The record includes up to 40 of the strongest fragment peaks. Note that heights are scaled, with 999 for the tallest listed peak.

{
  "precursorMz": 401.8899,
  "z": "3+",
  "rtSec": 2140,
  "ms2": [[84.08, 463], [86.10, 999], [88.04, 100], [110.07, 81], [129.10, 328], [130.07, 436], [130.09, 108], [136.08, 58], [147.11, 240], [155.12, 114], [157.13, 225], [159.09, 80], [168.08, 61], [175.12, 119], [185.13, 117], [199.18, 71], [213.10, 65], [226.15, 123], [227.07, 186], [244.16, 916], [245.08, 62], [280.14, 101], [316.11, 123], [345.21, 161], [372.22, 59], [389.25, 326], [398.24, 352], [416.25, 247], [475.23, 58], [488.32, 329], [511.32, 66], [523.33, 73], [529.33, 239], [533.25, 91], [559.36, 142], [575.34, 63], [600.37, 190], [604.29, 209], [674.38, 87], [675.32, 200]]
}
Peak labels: y1+ +K at 147.11; y2+ +P at 244.16; y3+ +T at 345.21; y4+ +A at 416.25; y5+ +I at 529.33; y6+ +A at 600.37; b4+ at 533.25; b5+ +A at 604.29; b6+ +A at 675.32; y1-H2O+ at 129.10; y1-NH3+ at 130.09; y2-H2O+ at 226.15; y4-H2O+ at 398.24; y5-H2O+ at 511.32; AI-CO internal at 157.13; AI internal at 185.13; immonium K-NH3 at 84.08; immonium L/I at 86.10; immonium W at 159.09
Candidate sequences:
  KMSWAAIATPK 0.99
Modifications: none | Elemental formula: C55H90N14O14S | Theoretical neutral mass: 1202.6482 Da | Precursor error: -0.2 ppm | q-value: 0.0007 | Measured neutral mass: 1202.648 Da

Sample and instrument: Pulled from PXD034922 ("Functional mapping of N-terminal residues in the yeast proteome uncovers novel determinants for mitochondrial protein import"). Taxonomy: Saccharomyces cerevisiae. Conditions of this sample: strain: BY4741; material: cells; genotype: ARD1-protein A tagged; treatment: bait Ard1p (NatA); extract: IgG affinity purification of translating ribosomes (sel-TRAP). enzyme=trypsin. Which instrument and fragmentation? Q Exactive and HCD.